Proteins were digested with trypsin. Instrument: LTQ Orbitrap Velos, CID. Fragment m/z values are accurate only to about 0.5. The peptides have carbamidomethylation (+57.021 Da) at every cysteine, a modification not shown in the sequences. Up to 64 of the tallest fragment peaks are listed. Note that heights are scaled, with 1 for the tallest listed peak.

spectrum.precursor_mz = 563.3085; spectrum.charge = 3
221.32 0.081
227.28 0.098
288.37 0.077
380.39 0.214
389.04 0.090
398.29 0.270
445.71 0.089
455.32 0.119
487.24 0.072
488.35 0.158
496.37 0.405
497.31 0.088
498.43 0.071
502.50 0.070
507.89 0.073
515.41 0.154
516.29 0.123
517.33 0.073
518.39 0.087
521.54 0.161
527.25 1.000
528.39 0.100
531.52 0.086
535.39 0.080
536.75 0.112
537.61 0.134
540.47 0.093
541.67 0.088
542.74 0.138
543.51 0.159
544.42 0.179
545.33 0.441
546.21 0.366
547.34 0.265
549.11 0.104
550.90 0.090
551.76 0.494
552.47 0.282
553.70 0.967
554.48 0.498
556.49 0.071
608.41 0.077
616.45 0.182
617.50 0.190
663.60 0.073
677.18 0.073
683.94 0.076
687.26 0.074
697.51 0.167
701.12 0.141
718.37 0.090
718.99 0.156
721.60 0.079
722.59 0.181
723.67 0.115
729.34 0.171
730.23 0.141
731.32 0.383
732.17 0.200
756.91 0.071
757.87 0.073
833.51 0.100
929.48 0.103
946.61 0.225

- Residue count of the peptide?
  It contains 14 residues.

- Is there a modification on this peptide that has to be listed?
  No, none to report.

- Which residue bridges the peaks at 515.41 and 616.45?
  Peak-to-peak difference 101.04; matches threonine (T), residue mass 101.05.

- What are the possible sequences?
  LIDLLETNCTNLLR
Posterior probability: 99%

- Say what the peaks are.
  b2 (227.28); y2 (288.37); y6^2 (389.04); y7^2 (445.71); b4 (455.32); y8^2 (496.37); y4 (515.41); b9^2 (536.75); y10-H2O^2 (608.41); y5 (616.45); y10^2 (617.50); b6 (697.51); b12^2 (701.12); y12^2 (731.32)

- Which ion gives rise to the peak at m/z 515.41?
  The signal at m/z 515.41 is annotated y4: the last 4 residues (NLLR), charge 1+.